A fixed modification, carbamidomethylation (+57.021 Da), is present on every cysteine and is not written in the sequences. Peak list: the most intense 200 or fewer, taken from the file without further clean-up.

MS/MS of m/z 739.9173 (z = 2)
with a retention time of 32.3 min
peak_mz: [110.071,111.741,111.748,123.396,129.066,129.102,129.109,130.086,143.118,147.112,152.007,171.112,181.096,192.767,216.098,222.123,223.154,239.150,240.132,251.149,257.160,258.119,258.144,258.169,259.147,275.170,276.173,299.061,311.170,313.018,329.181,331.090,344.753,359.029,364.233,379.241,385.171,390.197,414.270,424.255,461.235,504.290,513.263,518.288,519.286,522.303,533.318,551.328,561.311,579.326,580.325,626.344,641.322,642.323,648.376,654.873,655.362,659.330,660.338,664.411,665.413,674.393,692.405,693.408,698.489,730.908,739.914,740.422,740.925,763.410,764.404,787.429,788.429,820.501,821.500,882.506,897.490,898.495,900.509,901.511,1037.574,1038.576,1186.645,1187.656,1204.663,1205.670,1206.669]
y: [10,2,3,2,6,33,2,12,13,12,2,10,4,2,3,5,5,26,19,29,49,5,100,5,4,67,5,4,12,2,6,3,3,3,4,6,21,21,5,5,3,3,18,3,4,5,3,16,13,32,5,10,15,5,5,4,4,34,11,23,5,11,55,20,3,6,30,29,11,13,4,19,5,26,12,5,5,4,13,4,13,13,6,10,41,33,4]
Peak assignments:
- y1 +K, 147.11
- y2 +Q, 275.17
- y3 +N(deam), 390.20
- y4 +A, 461.24
- y6 +PT, 659.33
- y7 +K, 787.43
- y8 +L, 900.51
- y9 +H, 1037.57
- y9^2, 519.29
- b2 +GI, 171.11
- b4 +GT, 329.18
- b6 +LH, 579.33
- b7 +L, 692.41
- b8 +K, 820.50
- b12, 1204.66
- y1-H2O, 129.10
- y1-NH3, 130.09
- y2-H2O, 257.16
- y2-NH3, 258.14
- y6-H2O, 641.32
- y8-H2O, 882.51
- b4-H2O, 311.17
- b5-H2O, 424.26
- b6-H2O, 561.31
- b7-H2O, 674.39
- b12-H2O, 1186.65
- a2, 143.12
- a6, 551.33
- a7, 664.41
- prec-H2O^2, 730.91
- prec^2, 739.91
- internal-LH-CO, 223.15
- internal-LH, 251.15
- internal-LHL, 364.23
- internal-HLK, 379.24
- internal-PTAN(deam), 385.17
- imm. H, 110.07
- y2-NH3 iso1, 259.15
- y2 iso1, 276.17
- b6 iso1, 580.33
- y6-H2O iso1, 642.32
- y6 iso1, 660.34
- a7 iso1, 665.41
- b7 iso1, 693.41
- prec^2 iso1, 740.42
- prec^2 iso2, 740.93
- y7 iso1, 788.43
- b8 iso1, 821.50
- y8 iso1, 901.51
- y9 iso1, 1038.58
- b12 iso1, 1205.67
- b12 iso2, 1206.67
Top hit: GIGTLHLKPTAN(deam)QK [confident]
Monoisotopic mass: 1477.8253 Da | Mass error: -3.5 ppm | Matched intensity: 83% | Protein's organism: Homo sapiens | Observed mass: 1477.820 Da | Residues whose order the peaks leave open: G1-I2, G3-T4, P9-T10

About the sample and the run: Species of origin: Homo sapiens. Cleavage enzyme: trypsin. These are HCD spectra.